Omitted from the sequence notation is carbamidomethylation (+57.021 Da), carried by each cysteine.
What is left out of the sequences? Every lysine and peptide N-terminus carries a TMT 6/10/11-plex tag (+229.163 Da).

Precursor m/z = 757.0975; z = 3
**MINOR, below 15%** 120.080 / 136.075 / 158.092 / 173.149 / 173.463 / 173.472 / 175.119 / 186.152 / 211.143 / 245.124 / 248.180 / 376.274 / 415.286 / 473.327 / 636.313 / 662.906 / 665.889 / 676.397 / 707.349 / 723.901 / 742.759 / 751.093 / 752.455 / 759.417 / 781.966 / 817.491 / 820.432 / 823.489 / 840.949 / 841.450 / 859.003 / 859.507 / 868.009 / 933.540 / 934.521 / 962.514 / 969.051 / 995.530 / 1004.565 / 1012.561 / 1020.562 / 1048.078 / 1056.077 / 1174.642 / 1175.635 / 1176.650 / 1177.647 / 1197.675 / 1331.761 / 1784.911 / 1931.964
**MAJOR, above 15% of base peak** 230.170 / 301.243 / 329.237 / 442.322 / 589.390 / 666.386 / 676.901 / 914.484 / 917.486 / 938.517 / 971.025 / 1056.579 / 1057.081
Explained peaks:
ion	m/z
y1 +R	175.119
y6	636.313
y7 +A	707.349
y8 +L	820.432
y9 +P	917.486
y11 +GK	1331.761
y11 2+	666.386
y12 2+ +D	723.901
y13 2+ +A	759.417
y14 2+ +Y	840.949
y15 2+ +F	914.484
y16 2+ +I	971.025
b1 +V	329.237
b2 +I	442.322
b3 +F	589.390
b4 +Y	752.455
b5 +A	823.489
b6 +D	938.517
b7 +G	995.530
b8 2+ +K	676.901
b10 2+ +PL	781.966
b11 2+ +A	817.491
b12 2+ +T	868.009
b13 2+ +M	933.540
b14 2+ +A	969.051
b15 2+ +A	1004.565
b16 2+ +S	1048.078
y1-NH3	158.092
y2-NH3	245.124
y16-NH3 2+	962.514
b12-H2O 2+	859.003
a1	301.243
p-H2O 3+	751.093
int. PL	211.143
int. GK	415.286
imm. F	120.080
imm. Y	136.075
whole tag	230.170
y14 2+ isotope	841.450
b12-H2O 2+ isotope	859.507
Interpretation: VIFYADGKPLATMAASR (confidence 0.99)
Mods: only the fixed ones
Calculated mass: 2268.2706 Da
Error: +0.0 ppm
Share of listed intensity explained: 75%
Backbone bonds with an ion: 16 of 16
Protein: GH16 domain-containing protein (CTHT_0023010, G0S4P0)
Protein positions: 294-310
Protein's organism: Chaetomium thermophilum

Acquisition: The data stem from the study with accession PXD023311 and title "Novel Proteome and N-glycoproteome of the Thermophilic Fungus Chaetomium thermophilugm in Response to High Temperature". Material from Thermochaetoides thermophila was analysed. Sample conditions: strain: CGMCC 3.17990; material: mycelium; medium: CCM medium; time: 3 days growth; temperature: 30, 50 and 55 °C mixed in one TMT set; fraction: 15. Digested with trypsin. Instrument used: Q Exactive Plus. Fragmentation used: HCD.